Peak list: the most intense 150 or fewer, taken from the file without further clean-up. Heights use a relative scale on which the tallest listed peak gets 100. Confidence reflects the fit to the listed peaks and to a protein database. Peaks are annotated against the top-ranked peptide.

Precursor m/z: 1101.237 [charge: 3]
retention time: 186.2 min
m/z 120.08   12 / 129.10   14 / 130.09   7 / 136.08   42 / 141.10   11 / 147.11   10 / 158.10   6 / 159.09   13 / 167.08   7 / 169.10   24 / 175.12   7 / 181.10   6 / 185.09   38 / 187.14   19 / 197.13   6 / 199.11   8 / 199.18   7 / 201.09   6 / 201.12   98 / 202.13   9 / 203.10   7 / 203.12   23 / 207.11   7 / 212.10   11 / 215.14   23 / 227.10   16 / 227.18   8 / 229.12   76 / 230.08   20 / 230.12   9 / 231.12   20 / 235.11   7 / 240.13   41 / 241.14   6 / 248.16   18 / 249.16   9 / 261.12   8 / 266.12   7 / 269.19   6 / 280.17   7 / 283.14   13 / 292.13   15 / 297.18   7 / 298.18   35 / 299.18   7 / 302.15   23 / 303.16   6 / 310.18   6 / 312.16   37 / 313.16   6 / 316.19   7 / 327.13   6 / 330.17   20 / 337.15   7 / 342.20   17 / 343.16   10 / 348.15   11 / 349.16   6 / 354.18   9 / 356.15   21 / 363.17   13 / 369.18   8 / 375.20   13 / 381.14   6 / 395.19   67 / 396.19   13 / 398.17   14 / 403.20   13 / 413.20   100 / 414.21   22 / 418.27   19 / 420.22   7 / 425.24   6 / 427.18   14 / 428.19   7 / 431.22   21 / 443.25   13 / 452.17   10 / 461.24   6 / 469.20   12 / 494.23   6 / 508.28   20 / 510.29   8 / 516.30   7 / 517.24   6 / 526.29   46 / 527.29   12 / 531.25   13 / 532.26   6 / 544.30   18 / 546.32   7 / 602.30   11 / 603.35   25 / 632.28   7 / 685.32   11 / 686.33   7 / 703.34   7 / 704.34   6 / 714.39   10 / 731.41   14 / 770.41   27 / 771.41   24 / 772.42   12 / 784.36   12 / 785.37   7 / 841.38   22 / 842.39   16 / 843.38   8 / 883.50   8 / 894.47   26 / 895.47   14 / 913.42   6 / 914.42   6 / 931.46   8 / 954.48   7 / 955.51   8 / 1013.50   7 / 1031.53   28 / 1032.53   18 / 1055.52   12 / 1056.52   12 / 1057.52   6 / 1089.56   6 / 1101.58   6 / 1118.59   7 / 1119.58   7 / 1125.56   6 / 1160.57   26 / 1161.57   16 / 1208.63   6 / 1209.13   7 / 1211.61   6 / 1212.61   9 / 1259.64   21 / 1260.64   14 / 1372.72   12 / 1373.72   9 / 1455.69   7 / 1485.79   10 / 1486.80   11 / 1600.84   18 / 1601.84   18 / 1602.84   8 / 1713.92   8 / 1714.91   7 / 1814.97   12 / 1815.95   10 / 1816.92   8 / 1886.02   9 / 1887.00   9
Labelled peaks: 147.11 = y1+ +K; 248.16 = y2+ +T; 418.27 = y4+ +GI; 546.32 = y5+ +Q; 603.35 = y6+ +G; 731.41 = y7+ +Q; 894.47 = y8+ +Y; 1031.53 = y9+ +H; 1160.57 = y10+ +E; 1259.64 = y11+ +V; 1372.72 = y12+ +L; 1485.79 = y13+ +L; 1600.84 = y14+ +D; 1713.92 = y15+ +I; 1814.97 = y16+ +T; 1886.02 = y17+ +A; 1208.63 = y22++; 1486.80 = y27++; 229.12 = b2+ +DI; 330.17 = b3+ +T; 431.22 = b4+ +T; 544.30 = b5+ +L; 1125.56 = b11+; 1816.92 = b17+; 129.10 = y1-H2O+; 130.09 = y1-NH3+; 714.39 = y7-NH3+; 312.16 = b3-H2O+; 413.20 = b4-H2O+; 526.29 = b5-H2O+; 201.12 = a2+; 516.30 = a5+; 141.10 = internal PA-CO; 169.10 = internal PA; 185.09 = internal TT-H2O; 187.14 = internal IT-CO; 197.13 = internal IT-H2O; 199.18 = internal LL-CO; 203.10 = internal TT; 207.11 = internal AY-CO; 212.10 = internal NP; 215.14 = internal IT; 227.18 = internal LL; 230.08 = internal DN; 235.11 = internal AY; 240.13 = internal PAA; 283.14 = internal NPA; 292.13 = internal YQ; 298.18 = internal ITT-H2O; 316.19 = internal ITT; 327.13 = internal DNP; 342.20 = internal LLD; 343.16 = internal LDN; 354.18 = internal NPAA; 363.17 = internal AYQ; 398.17 = internal DNPA; 403.20 = internal PAAY; 531.25 = internal PAAYQ; 602.30 = internal PAAYQA; 136.08 = imm Y; 202.13 = a2+ isotope; 230.12 = b2+ isotope; 241.14 = internal PAA isotope; 299.18 = internal ITT-H2O isotope; 313.16 = b3-H2O+ isotope; 414.21 = b4-H2O+ isotope; 527.29 = b5-H2O+ isotope; 895.47 = y8+ isotope; 1032.53 = y9+ isotope; 1161.57 = y10+ isotope; 1209.13 = y22++ isotope; 1260.64 = y11+ isotope; 1373.72 = y12+ isotope; 1601.84 = y14+ isotope; 1602.84 = y14+ 2nd isotope; 1714.91 = y15+ isotope; 1815.95 = y16+ isotope
Peptide candidates: {"DITTLLDNPAAYQATIDLLVEHYQGQGITK": 0.99}
Theoretical neutral mass: 3300.6878 Da
Cleavages seen: 22 of 29
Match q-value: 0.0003
From protein: Adenine phosphoribosyltransferase (apt, B4EU76)
Location: 30-59
Protein's organism: Proteus mirabilis
Neutral mass: 3300.689 Da
Likely also present: MVAVFDTAFHQTMPEEAYLYALPYSLYK (3+, m/z 1100.20): 231.12 = b2+; 302.15 = b3+; 310.18 = y2+; 510.29 = y4+; 770.41 = y6+; 883.50 = y7+

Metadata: The study's record names Candida albicans and Proteus mirabilis HI4320. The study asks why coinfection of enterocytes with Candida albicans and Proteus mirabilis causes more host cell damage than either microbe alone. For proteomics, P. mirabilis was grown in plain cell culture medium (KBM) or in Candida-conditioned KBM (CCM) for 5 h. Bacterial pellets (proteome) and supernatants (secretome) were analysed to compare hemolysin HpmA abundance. Experimental condition: strain: HI4320; medium: KBM cell culture medium; treatment: none (unconditioned medium); time: 5 h. Digestion: trypsin. Data were collected on Q Exactive HF.